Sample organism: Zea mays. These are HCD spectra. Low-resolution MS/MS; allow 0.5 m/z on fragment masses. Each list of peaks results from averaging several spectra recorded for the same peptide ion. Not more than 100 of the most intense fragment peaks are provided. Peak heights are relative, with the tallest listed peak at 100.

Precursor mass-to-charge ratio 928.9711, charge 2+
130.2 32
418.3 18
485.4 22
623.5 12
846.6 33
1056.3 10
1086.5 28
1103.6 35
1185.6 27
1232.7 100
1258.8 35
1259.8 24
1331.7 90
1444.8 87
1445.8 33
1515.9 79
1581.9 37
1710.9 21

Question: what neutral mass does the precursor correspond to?
Taking the proton mass 1.00728 off the m/z and then multiplying by 2 gives 1855.928 Da.

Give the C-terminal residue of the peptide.
K (lysine).

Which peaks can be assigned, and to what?
y7 = 846.6; y9 = 1103.6; y10 = 1232.7; y11 = 1331.7; y12 = 1444.8; y13 = 1515.9; b14 = 1581.9; b15 = 1710.9; y1-NH3 = 130.2; y9-NH3 = 1086.5; y12 iso1 = 1445.8

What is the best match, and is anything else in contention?
NNLALVEQERDEAVEK
Probability correct: 0.99

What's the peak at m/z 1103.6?
m/z 1103.6 is due to y9, that is, the last 9 residues (QERDEAVEK), charge 1+.